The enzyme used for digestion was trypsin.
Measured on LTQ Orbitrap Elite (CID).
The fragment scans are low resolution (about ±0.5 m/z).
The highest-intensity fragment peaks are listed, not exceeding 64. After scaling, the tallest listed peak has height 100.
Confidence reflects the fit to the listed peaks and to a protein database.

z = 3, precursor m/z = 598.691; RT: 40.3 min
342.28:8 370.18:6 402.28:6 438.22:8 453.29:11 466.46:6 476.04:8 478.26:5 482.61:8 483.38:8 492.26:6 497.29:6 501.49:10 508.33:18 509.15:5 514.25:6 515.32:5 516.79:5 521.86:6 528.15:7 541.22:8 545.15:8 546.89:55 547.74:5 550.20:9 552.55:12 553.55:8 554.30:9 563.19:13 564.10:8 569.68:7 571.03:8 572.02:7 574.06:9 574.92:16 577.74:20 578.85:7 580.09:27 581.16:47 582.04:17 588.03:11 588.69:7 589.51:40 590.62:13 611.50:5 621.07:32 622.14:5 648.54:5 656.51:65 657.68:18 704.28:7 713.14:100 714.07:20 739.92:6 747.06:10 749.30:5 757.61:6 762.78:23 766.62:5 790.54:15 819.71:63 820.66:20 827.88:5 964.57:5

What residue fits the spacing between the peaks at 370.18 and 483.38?
Observed 113.20, residue mass 113.08, matched to leucine or isoleucine (L/I).

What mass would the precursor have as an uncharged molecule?
First m/z − 1.00728, then × 3: 1793.051 Da.

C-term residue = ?
R (arginine).

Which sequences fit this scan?
GVNVLADAVKVTLGPKGR
Certainty: high
Other candidates: -

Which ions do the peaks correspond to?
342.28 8 n/a
370.18 6 b4
402.28 6 n/a
438.22 8 n/a
453.29 11 n/a
466.46 6 n/a
476.04 8 n/a
478.26 5 y9^2
482.61 8 n/a
483.38 8 b5
492.26 6 n/a
497.29 6 y5-NH3
501.49 10 n/a
508.33 18 n/a
509.15 5 n/a
514.25 6 y5
515.32 5 n/a
516.79 5 n/a
521.86 6 n/a
528.15 7 n/a
541.22 8 n/a
545.15 8 n/a
546.89 55 y16^3
547.74 5 n/a
550.20 9 n/a
552.55 12 n/a
553.55 8 n/a
554.30 9 b6
563.19 13 y11^2
564.10 8 n/a
569.68 7 n/a
571.03 8 n/a
572.02 7 n/a
574.06 9 n/a
574.92 16 n/a
577.74 20 n/a
578.85 7 n/a
580.09 27 n/a
581.16 47 n/a
582.04 17 n/a
588.03 11 n/a
588.69 7 n/a
589.51 40 n/a
590.62 13 n/a
611.50 5 n/a
621.07 32 y12^2
622.14 5 n/a
648.54 5 n/a
656.51 65 y13^2
657.68 18 n/a
704.28 7 n/a
713.14 100 y14^2
714.07 20 n/a
739.92 6 n/a
747.06 10 n/a
749.30 5 n/a
757.61 6 n/a
762.78 23 y15^2
766.62 5 n/a
790.54 15 n/a
819.71 63 y16^2
820.66 20 n/a
827.88 5 n/a
964.57 5 n/a

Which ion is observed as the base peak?
The peak at m/z 713.14 is the ion y14^2, which here means the last 14 residues (LADAVKVTLGPKGR), charge 2+.